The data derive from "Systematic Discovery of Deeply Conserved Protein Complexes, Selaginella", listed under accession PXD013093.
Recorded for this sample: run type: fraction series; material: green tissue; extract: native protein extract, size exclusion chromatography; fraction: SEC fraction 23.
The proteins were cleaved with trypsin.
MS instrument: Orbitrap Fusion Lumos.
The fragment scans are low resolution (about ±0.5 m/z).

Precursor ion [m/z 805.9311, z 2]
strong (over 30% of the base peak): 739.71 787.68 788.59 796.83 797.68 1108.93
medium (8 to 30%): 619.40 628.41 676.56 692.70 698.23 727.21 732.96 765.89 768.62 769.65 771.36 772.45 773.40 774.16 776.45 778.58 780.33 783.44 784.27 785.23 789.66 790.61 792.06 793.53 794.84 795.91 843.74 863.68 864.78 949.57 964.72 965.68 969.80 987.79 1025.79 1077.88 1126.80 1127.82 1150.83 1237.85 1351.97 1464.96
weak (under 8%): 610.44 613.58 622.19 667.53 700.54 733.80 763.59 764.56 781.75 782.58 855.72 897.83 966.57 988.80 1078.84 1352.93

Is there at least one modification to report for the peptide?
Nope.

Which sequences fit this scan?
RPVFITEGSYSNLK
Est. probability: 0.99

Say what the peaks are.
768.62,y7
613.58,b5
843.74,b7
987.79,b9
1150.83,b10
1237.85,b11
1351.97,b12
1464.96,b13
969.80,b9-H2O
796.83,prec-H2O 2+
988.80,b9 M+1
1352.93,b12 M+1

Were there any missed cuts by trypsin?
The peptide contains none.

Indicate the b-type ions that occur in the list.
b5, b7, b9, b10, b11, b12 and b13.